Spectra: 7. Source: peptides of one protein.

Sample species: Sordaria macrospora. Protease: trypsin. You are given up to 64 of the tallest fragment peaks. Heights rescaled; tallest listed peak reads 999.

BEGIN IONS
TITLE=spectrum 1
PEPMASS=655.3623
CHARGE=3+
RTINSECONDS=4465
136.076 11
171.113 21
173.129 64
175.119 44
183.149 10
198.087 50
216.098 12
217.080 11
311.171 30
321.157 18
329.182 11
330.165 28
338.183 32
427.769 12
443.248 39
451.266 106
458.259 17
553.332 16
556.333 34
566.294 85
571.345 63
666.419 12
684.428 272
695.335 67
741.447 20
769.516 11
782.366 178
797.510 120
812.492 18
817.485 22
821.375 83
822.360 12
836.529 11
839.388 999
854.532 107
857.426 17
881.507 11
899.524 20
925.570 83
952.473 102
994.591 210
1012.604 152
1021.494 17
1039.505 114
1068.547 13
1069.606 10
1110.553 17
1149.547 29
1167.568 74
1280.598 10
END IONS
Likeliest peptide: KLTDLIIGASIGSEDLYR
Match probability: 0.99
What each peak is:
m/z 175.119: y1
m/z 338.183: y2
m/z 451.266: y3
m/z 566.294: y4
m/z 695.335: y5
m/z 782.366: y6
m/z 839.388: y7
m/z 952.473: y8
m/z 1039.505: y9
m/z 1167.568: y11
m/z 458.259: b4
m/z 571.345: b5
m/z 684.428: b6
m/z 797.510: b7
m/z 854.532: b8
m/z 427.769: b8++
m/z 925.570: b9
m/z 1012.604: b10
m/z 321.157: y2-NH3
m/z 821.375: y7-H2O
m/z 822.360: y7-NH3
m/z 1021.494: y9-H2O
m/z 1149.547: y11-H2O
m/z 553.332: b5-H2O
m/z 666.419: b6-H2O
m/z 836.529: b8-H2O
m/z 994.591: b10-H2O
m/z 769.516: a7
m/z 171.113: internal-IG
m/z 198.087: internal-GAS-H2O
m/z 216.098: internal-GAS
m/z 217.080: internal-TD
m/z 329.182: internal-IGAS
m/z 330.165: internal-LTD
m/z 443.248: internal-LTDL
m/z 136.076: imm(Y)

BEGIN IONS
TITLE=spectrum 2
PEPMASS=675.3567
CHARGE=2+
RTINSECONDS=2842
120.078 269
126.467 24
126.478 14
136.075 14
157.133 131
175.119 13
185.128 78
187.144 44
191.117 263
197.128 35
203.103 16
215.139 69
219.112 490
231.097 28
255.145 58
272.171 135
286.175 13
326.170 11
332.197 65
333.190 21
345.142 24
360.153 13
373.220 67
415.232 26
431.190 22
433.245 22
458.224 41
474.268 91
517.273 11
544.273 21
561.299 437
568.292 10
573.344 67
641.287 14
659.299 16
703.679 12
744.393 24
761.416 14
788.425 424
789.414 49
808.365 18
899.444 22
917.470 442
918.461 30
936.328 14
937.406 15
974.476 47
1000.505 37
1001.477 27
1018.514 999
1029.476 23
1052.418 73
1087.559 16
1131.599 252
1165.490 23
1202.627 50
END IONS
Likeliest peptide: FAITENLSTTPR
Match probability: 0.99
What each peak is:
m/z 175.119: y1
m/z 272.171: y2
m/z 373.220: y3
m/z 474.268: y4
m/z 561.299: y5
m/z 788.425: y7
m/z 917.470: y8
m/z 1018.514: y9
m/z 1131.599: y10
m/z 1202.627: y11
m/z 219.112: b2
m/z 332.197: b3
m/z 433.245: b4
m/z 789.414: b7
m/z 255.145: y2-NH3
m/z 1000.505: y9-H2O
m/z 415.232: b4-H2O
m/z 544.273: b5-H2O
m/z 659.299: b6-NH3
m/z 191.117: a2
m/z 761.416: a7
m/z 157.133: internal-AI-CO
m/z 185.128: internal-AI
m/z 187.144: internal-IT-CO
m/z 197.128: internal-IT-H2O
m/z 203.103: internal-TT
m/z 215.139: internal-IT
m/z 231.097: internal-TE
m/z 286.175: internal-AIT
m/z 345.142: internal-TEN
m/z 458.224: internal-ITEN
m/z 120.078: imm(F)

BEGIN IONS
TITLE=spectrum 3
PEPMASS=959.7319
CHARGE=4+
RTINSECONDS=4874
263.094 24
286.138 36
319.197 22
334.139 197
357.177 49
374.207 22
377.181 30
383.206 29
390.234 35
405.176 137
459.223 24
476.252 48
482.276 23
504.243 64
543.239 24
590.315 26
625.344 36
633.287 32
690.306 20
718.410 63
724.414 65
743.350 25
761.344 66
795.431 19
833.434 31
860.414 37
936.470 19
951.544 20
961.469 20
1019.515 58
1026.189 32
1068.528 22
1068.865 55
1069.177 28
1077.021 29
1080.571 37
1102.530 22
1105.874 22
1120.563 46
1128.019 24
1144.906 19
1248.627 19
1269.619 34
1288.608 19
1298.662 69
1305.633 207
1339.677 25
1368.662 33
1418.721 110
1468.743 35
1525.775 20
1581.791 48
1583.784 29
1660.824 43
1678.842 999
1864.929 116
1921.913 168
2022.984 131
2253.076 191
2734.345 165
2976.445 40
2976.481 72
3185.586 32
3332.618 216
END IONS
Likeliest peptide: AFDAVEGAVGGKPVWVTETGWPYIGQTWDKAEATAK
Match probability: 0.99
What each peak is:
m/z 319.197: y3
m/z 390.234: y4
m/z 590.315: y6
m/z 718.410: y7
m/z 833.434: y8
m/z 1019.515: y9
m/z 1120.563: y10
m/z 1248.627: y11
m/z 1305.633: y12
m/z 1418.721: y13
m/z 1581.791: y14
m/z 1678.842: y15
m/z 1864.929: y16
m/z 961.469: y17++
m/z 2022.984: y18
m/z 2253.076: y20
m/z 1269.619: y22++
m/z 2734.345: y24
m/z 2976.481: y27
m/z 1068.528: y30+++
m/z 3332.618: y31
m/z 334.139: b3
m/z 405.176: b4
m/z 504.243: b5
m/z 633.287: b6
m/z 690.306: b7
m/z 761.344: b8
m/z 860.414: b9
m/z 1298.662: b14
m/z 1288.608: y12-NH3
m/z 1660.824: y15-H2O
m/z 3185.586: y30-H2O
m/z 377.181: a4
m/z 476.252: a5
m/z 286.138: internal-DAV
m/z 357.177: internal-AVEG
m/z 374.207: internal-PYI
m/z 383.206: internal-PVW
m/z 482.276: internal-PVWV
m/z 1068.865: y30+++ M+1

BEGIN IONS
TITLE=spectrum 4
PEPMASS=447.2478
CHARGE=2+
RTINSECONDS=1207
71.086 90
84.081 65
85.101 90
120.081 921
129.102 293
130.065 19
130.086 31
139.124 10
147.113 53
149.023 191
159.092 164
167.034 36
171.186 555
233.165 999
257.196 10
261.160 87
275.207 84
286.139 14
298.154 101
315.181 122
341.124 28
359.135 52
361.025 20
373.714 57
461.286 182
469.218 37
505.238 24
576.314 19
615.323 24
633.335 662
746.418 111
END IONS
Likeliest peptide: FIGDWKK
Match probability: 0.99
What each peak is:
m/z 147.113: y1
m/z 275.207: y2
m/z 461.286: y3
m/z 576.314: y4
m/z 633.335: y5
m/z 746.418: y6
m/z 373.714: y6++
m/z 261.160: b2
m/z 129.102: y1-H2O
m/z 130.086: y1-NH3
m/z 257.196: y2-H2O
m/z 615.323: y5-H2O
m/z 233.165: a2
m/z 286.139: internal-IGD
m/z 315.181: internal-WK
m/z 359.135: internal-GDW
m/z 84.081: imm(K-NH3)
m/z 120.081: imm(F)
m/z 159.092: imm(W)

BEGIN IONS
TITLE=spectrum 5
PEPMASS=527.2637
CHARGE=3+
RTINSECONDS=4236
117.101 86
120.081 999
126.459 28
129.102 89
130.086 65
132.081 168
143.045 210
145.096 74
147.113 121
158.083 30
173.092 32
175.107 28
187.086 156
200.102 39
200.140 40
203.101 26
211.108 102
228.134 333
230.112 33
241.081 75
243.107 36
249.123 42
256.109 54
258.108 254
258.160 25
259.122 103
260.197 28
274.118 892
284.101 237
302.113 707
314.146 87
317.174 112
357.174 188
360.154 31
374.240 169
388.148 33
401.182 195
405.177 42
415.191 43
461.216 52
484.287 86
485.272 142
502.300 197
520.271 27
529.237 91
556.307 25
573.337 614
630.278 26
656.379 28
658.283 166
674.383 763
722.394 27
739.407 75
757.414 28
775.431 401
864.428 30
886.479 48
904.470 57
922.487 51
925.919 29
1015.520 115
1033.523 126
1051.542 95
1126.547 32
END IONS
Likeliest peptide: DWVQEFTTAQNLK
Match probability: 0.99
What each peak is:
m/z 147.113: y1
m/z 260.197: y2
m/z 374.240: y3
m/z 502.300: y4
m/z 573.337: y5
m/z 674.383: y6
m/z 775.431: y7
m/z 1051.542: y9
m/z 302.113: b2
m/z 401.182: b3
m/z 529.237: b4
m/z 658.283: b5
m/z 129.102: y1-H2O
m/z 130.086: y1-NH3
m/z 484.287: y4-H2O
m/z 485.272: y4-NH3
m/z 556.307: y5-NH3
m/z 656.379: y6-H2O
m/z 757.414: y7-H2O
m/z 1033.523: y9-H2O
m/z 284.101: b2-H2O
m/z 274.118: a2
m/z 145.096: internal-TA-CO
m/z 173.092: internal-TA
m/z 175.107: internal-TT-CO
m/z 200.102: internal-AQ
m/z 200.140: internal-VQ-CO
m/z 203.101: internal-TT
m/z 228.134: internal-VQ
m/z 230.112: internal-QE-CO
m/z 243.107: internal-QN
m/z 249.123: internal-FT
m/z 258.108: internal-QE
m/z 314.146: internal-AQN
m/z 357.174: internal-VQE
m/z 405.177: internal-QEF
m/z 415.191: internal-TAQN
m/z 120.081: imm(F)

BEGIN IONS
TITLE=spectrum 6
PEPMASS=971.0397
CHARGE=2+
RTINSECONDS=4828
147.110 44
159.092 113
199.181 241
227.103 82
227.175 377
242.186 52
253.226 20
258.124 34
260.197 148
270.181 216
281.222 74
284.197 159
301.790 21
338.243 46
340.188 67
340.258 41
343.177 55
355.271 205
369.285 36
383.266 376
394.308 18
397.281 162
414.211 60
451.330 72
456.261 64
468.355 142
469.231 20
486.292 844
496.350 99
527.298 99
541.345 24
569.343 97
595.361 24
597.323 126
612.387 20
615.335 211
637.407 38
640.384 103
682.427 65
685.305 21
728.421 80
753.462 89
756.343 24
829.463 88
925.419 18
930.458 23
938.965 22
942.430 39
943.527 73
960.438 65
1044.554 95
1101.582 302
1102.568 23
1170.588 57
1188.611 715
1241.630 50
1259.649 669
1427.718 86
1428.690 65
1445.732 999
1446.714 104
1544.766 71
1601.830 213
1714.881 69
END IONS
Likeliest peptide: ILLGVWASGTNTIEPEIK
Match probability: 0.99
What each peak is:
m/z 147.110: y1
m/z 260.197: y2
m/z 486.292: y4
m/z 615.335: y5
m/z 728.421: y6
m/z 829.463: y7
m/z 943.527: y8
m/z 1044.554: y9
m/z 1101.582: y10
m/z 1188.611: y11
m/z 1259.649: y12
m/z 1445.732: y13
m/z 1601.830: y15
m/z 1714.881: y16
m/z 227.175: b2
m/z 340.258: b3
m/z 397.281: b4
m/z 496.350: b5
m/z 682.427: b6
m/z 753.462: b7
m/z 242.186: y2-H2O
m/z 597.323: y5-H2O
m/z 1170.588: y11-H2O
m/z 1241.630: y12-H2O
m/z 1427.718: y13-H2O
m/z 1428.690: y13-NH3
m/z 199.181: a2
m/z 369.285: a4
m/z 468.355: a5
m/z 227.103: internal-EP
m/z 258.124: internal-WA
m/z 270.181: internal-LGV
m/z 284.197: internal-LLG
m/z 340.188: internal-IEP
m/z 343.177: internal-GVW
m/z 383.266: internal-LLGV
m/z 414.211: internal-GVWA
m/z 456.261: internal-LGVW
m/z 469.231: internal-IEPE
m/z 159.092: imm(W)

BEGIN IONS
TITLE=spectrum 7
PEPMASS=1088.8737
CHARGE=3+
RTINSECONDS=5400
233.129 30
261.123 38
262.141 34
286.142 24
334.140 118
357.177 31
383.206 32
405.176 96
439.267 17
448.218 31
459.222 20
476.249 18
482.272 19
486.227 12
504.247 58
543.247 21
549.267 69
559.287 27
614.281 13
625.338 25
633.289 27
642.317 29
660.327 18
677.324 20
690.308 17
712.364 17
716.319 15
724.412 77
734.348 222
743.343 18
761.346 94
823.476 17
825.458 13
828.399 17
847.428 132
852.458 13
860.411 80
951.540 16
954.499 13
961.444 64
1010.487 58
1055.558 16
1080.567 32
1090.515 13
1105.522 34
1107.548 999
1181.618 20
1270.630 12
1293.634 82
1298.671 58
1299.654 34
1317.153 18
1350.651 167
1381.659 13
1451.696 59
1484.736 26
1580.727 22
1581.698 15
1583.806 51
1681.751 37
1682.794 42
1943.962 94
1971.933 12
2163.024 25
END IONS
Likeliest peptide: AFDAVEGAVGGKPVWVTETGWPYIGQTWDK
Match probability: 0.99
What each peak is:
m/z 262.141: y2
m/z 448.218: y3
m/z 549.267: y4
m/z 677.324: y5
m/z 734.348: y6
m/z 847.428: y7
m/z 1010.487: y8
m/z 1107.548: y9
m/z 1293.634: y10
m/z 1350.651: y11
m/z 1451.696: y12
m/z 1580.727: y13
m/z 2163.024: y18
m/z 334.140: b3
m/z 405.176: b4
m/z 504.247: b5
m/z 633.289: b6
m/z 690.308: b7
m/z 761.346: b8
m/z 860.411: b9
m/z 1298.671: b14
m/z 1484.736: b15
m/z 1583.806: b16
m/z 1090.515: y9-NH3
m/z 486.227: b5-H2O
m/z 743.343: b8-H2O
m/z 476.249: a5
m/z 233.129: internal-PY-CO
m/z 261.123: internal-PY
m/z 357.177: internal-AVEG
m/z 383.206: internal-PVW
m/z 559.287: internal-PYIGQ
m/z 712.364: internal-PVWVTE

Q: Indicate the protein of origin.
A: Glucan 1,3-beta-glucosidase (SMACR_08936, A0A8S8ZNZ9).

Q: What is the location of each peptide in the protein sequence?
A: DWVQEFTTAQNLK (42-54), ILLGVWASGTNTIEPEIK (92-109), KLTDLIIGASIGSEDLYR (121-138), FIGDWKK (160-166), AFDAVEGAVGGKPVWVTETGWPYIGQTWDK (228-257), AFDAVEGAVGGKPVWVTETGWPYIGQTWDKAEATAK (228-263), FAITENLSTTPR (299-310).

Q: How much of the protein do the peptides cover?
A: Coverage: 104 of 413 residues, 25%.